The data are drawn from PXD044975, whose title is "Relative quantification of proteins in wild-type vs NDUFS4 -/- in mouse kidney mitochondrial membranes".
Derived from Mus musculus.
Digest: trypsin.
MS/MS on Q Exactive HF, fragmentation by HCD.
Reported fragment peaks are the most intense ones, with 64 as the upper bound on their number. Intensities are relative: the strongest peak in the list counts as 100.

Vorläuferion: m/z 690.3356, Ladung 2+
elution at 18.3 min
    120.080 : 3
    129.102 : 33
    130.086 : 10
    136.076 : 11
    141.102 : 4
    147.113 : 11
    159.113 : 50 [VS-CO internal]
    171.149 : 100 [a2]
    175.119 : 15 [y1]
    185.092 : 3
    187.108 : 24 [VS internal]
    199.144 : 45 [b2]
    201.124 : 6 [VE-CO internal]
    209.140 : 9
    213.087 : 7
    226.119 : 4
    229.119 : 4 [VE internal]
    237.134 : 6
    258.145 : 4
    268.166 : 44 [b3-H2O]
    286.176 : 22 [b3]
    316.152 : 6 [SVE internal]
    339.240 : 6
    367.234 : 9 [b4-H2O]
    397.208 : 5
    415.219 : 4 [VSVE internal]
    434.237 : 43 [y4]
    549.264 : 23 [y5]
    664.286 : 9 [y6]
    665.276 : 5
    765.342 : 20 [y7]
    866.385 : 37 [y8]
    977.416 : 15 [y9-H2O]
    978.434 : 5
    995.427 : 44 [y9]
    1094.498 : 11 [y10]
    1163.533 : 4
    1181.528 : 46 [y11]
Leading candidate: VVSVETTDDGTTR, near certain
Precursor error: -0.7 ppm
Backbone bonds with an ion: 9 of 12
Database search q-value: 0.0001
Precursor neutral mass: 1378.657 Da
Termini: one end was not made by the enzyme
Residues whose order the peaks leave open: G10-T12